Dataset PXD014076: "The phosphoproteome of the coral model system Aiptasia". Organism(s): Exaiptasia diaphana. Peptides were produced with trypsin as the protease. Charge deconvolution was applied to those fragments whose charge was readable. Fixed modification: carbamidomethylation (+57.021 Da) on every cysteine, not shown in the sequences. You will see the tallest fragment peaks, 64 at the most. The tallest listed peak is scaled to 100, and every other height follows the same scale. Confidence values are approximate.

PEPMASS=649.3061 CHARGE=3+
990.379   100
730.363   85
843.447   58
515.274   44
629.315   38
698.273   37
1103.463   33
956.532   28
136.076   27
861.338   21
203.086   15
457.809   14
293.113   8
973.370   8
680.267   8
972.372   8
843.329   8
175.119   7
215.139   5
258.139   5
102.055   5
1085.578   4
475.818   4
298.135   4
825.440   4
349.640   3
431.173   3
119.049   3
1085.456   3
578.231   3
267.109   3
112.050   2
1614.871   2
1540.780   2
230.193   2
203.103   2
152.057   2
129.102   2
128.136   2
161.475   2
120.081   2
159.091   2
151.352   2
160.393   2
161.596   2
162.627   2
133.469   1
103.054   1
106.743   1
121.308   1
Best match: EHSDTQYEILTNPGWR (very strong, 99%)
Modified residues: none
Elemental formula: C85H124N24O29
Theoretical neutral mass: 1944.8966 Da
Precursor mass error: -0.1 ppm
Bonds covered: 9 of 15
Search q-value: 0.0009
Protein: Uncharacterized protein (A0A913Y0X3)
Location: 89-104
Residues the ladder does not order: E1-H2, S3-Q6, P13-W15
Annotated peaks:
990.379 b8
730.363 y6
843.447 y7
515.274 y4
629.315 y5
698.273 b6
1103.463 b9
956.532 y8
136.076 immonium Y
861.338 b7
293.113 YE internal
973.370 b8-H2O 13C
680.267 b6-H2O
972.372 b8-H2O
843.329 b7-H2O
175.119 y1
215.139 LT internal
258.139 y4²⁺
102.055 a1
1085.578 y9
825.440 y7-H2O
349.640 b6²⁺
431.173 b7²⁺
1085.456 b9-H2O
267.109 b2
159.091 immonium W